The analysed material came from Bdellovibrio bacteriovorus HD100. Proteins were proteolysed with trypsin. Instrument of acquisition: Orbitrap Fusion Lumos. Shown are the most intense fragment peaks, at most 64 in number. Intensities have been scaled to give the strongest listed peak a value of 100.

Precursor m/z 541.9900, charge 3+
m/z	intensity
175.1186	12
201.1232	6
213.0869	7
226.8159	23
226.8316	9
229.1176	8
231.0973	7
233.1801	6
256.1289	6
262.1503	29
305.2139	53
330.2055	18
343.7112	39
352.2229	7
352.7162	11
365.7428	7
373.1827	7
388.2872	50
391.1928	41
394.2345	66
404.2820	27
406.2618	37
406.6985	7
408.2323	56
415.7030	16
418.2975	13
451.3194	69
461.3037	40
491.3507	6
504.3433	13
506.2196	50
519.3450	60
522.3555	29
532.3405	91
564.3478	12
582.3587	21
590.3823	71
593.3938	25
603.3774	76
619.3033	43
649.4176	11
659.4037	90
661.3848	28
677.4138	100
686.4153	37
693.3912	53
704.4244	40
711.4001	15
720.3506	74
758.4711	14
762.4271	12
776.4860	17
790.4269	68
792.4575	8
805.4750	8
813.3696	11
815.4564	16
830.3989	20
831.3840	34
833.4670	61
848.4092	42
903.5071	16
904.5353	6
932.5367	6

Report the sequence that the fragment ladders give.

The neutral mass calculated from the precursor m/z 541.9900 and charge 3+ is 1622.948 Da.

We read the y series from the C-terminus, starting from water plus a proton (19.018):
y1 451.3194: +432.3016 = K(+304.21)
y2 522.3555: +71.0361 = A
y3 593.3938: +71.0383 = A
Whole peptide (MH+) minus the last y ion: 1030.56 = unidentified residues

b series | from N-terminus | start H+ (1.007):
b1 418.2975: +417.2902 = L/I with the terminal +304.21
b2 532.3405: +114.0430 = N
b3 661.3848: +129.0443 = E
b4 790.4269: +129.0421 = E
b5 903.5071: +113.0802 = L/I

Given the precursor mass, the b ion at 903.5071 and the y ion at 593.3938 break bonds that are 128.06 apart: Q

The matching sequence is [TMTpro]-INEEIQAAK[TMTpro], which has a calculated mass of 1622.949 Da. These steps cannot tell L from I.

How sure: very high
Interpreted peaks:
451.32,y1
522.36,y2
593.39,y3
418.30,b1
532.34,b2
661.38,b3
790.43,b4
903.51,b5
704.42,y4-NH3
352.72,y4-NH3²⁺
504.34,a2
762.43,a4
305.21,whole tag
Probably mixed in: [TMTpro]-TLASVQTLDESR, 3+, precursor 541.97. Ions: y1 175.12, y2 262.15, y3 391.19, y4 506.22, b2 519.35, b3 590.38, y5 619.30, b4 677.41, y6 720.35, b5 776.49, y7 848.41, b6 904.54